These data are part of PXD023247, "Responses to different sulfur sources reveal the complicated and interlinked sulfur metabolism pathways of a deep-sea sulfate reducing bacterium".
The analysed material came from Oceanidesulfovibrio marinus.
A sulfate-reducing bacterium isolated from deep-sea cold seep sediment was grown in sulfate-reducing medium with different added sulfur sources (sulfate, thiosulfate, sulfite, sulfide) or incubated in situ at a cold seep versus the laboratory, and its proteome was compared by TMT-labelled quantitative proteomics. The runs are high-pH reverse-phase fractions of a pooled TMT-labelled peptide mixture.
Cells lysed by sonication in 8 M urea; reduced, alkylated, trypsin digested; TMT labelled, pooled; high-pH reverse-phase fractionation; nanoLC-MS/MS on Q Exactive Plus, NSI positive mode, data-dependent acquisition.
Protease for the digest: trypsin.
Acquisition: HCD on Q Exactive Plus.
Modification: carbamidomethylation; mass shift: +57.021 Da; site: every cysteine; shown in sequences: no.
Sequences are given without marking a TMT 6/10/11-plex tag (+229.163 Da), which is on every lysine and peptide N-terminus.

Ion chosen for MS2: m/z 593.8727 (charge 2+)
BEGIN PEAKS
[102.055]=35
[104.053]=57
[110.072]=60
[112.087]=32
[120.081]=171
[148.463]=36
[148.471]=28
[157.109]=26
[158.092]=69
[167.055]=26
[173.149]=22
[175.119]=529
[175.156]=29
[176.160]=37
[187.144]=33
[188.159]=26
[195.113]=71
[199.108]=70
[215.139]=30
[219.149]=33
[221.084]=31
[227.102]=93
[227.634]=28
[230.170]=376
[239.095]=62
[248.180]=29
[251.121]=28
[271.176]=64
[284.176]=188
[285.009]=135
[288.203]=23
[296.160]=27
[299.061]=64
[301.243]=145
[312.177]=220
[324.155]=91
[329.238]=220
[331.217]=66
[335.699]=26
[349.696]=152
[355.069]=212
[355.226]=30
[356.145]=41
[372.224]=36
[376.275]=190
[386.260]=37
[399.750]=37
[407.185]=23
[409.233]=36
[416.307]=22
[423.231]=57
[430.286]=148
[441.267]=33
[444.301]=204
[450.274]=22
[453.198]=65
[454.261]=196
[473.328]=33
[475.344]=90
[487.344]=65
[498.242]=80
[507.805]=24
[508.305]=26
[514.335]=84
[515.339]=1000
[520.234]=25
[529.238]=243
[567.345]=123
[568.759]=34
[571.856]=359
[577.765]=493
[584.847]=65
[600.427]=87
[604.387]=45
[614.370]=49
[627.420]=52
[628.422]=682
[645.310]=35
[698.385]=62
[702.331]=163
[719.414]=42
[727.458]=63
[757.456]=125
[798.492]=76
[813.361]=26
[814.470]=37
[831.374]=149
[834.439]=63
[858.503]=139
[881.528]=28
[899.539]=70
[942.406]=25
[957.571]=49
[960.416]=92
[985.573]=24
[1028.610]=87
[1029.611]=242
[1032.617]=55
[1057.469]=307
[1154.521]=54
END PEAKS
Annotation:
imm(R-NH3): 112.087
y1-H2O: 157.109
y1-NH3: 158.092
y1: 175.119
cleaved tag: 230.170
y2-NH3: 271.176
y2: 288.203
a1: 301.243
b1: 329.238
y3-NH3: 372.224
b2: 430.286
b4: 614.370
b5: 727.458
y7: 757.456
b6: 798.492
y8: 858.503
b7-H2O: 881.528
b7: 899.539
Interpretation: VTPSLATLR
ID confidence: near certain
Likely also present: TLAIPPEEGFGEHR [z=3] - y2 312.177, b2 444.301, y4 498.242, b3 515.339, b4 628.422, y5 645.310, y6 702.331, y7 831.374, y8 960.416, y9 1057.469, y10 1154.521